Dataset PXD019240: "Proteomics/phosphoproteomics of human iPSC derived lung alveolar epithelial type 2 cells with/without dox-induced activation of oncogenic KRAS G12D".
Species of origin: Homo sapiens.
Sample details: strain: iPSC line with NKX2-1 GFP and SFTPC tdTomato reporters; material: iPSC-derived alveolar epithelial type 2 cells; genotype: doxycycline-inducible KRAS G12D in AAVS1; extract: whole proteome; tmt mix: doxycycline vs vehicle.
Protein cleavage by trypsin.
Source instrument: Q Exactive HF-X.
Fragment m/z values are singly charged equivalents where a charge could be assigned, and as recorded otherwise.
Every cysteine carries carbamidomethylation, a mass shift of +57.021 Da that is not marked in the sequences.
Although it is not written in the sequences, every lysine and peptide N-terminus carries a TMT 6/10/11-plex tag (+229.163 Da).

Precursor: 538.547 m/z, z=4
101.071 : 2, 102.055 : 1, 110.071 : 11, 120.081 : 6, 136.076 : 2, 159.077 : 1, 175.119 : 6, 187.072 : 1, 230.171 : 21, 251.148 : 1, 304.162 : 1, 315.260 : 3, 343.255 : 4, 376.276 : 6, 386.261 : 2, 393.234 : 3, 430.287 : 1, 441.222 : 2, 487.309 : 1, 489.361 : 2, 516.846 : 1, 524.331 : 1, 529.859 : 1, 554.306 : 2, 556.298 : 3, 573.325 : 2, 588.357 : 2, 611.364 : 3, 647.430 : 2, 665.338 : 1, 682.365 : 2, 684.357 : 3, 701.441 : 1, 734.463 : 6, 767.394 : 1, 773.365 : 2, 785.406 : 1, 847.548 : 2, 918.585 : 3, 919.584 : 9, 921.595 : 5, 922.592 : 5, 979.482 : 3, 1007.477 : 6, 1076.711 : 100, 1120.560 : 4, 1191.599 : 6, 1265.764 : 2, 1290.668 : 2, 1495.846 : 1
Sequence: EGGGEGGPHLAVLHSVLHR
How sure: 90%
Elemental formula: C91[13C]4H152N29[15N]O27
Intensity explained: 25%
Organism: Homo sapiens
Neutral mass: 2150.159 Da
Residues whose order the peaks leave open: E1-G7, P8-H9, L13-H14, V16-H18
Peak labels: 230.17 is intact tag, 110.07 is imm(H), 175.12 is y(1), 1191.60 is b(11), 1007.48 is b(9), 1120.56 is b(10), 611.36 is y(5), 979.48 is a(9), 1290.67 is b(12), 773.37 is b(7), 102.06 is imm(E), 524.33 is y(4)